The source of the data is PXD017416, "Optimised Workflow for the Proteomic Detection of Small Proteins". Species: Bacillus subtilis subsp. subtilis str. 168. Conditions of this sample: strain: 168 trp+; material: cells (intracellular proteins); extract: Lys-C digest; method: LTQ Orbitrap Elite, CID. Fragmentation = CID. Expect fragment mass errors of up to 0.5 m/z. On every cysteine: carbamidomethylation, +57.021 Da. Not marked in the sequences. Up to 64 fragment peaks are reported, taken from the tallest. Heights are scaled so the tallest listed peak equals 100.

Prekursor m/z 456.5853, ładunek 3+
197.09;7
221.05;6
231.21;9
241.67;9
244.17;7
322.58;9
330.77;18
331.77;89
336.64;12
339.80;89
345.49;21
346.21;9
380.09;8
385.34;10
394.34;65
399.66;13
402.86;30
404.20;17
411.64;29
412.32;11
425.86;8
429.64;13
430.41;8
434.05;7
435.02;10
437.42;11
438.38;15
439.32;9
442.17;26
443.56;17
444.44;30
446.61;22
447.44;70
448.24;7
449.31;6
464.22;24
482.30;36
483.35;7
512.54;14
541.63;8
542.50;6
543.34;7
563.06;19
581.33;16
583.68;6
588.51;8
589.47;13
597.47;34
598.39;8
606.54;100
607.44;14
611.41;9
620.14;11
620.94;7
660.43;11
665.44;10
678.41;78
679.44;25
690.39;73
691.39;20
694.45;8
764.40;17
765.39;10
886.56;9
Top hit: GVERTFPVHTPK
Chance of being right: 0.99
PTMs: none | Intensity explained: 51% | Bond coverage: 9 of 11 | Organism: Bacillus subtilis
Peak annotations: 606.54: y10 2+, 339.80: y6 2+, 678.41: y6, 690.39: b6, 394.34: b7 2+, 482.30: y4, 597.47: y10-H2O 2+, 442.17: b4, 679.44: y6 iso1, 464.22: y8 2+ or y4-H2O, 691.39: b6 iso1, 563.06: b10 2+, 581.33: y5, 512.54: b9 2+, 660.43: y6-H2O, 385.34: b7-H2O 2+, 611.41: b11 2+, 886.56: b8, 241.67: y4 2+, 483.35: y4 iso1, 543.34: b5, 244.17: y2